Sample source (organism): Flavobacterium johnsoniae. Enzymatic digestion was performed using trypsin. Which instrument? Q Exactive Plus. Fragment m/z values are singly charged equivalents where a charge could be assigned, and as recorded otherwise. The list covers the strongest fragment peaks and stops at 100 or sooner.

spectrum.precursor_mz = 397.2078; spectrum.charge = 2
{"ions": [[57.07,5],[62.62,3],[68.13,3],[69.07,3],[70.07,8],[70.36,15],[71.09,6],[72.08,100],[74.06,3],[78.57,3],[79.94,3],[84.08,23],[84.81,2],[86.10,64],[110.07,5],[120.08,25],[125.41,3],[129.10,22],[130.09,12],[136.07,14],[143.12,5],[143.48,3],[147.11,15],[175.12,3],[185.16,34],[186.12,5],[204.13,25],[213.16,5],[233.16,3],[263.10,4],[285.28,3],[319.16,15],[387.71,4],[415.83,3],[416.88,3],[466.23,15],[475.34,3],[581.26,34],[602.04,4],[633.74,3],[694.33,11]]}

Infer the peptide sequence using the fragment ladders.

A precursor at m/z 397.2078 with charge 2+ means a neutral mass of 792.401 Da.

y series from the C-terminal end, starting value H2O + H+ (19.018):
y1 147.11: +128.09 = K
y2 204.13: +57.02 = G
y3 319.16: +115.03 = tentatively D
y4 466.23: +147.07 = F
y5 581.26: +115.03 = D
y6 694.33: +113.07 = L/I
Step from the final y ion to the whole peptide (MH+): 99.08 = V

That gives VLDF[115.03 Da]GK; these steps do not settle the rest. L = Leu or Ile.

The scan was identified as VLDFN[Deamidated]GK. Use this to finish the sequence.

115.03 = N[Deamidated] (calculated 115.027)
Its calculated mass is 792.402 Da, and the precursor gives 792.401.

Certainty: near certain, 99%
Peak labels:
mz,ion
72.08,imm. V
84.08,imm. K-NH3
86.10,imm. L/I
120.08,imm. F
129.10,y1-H2O
130.09,y1-NH3
147.11,y1
185.16,a2
186.12,y2-H2O
204.13,y2
213.16,b2
263.10,DF internal
319.16,y3
466.23,y4
581.26,y5
694.33,y6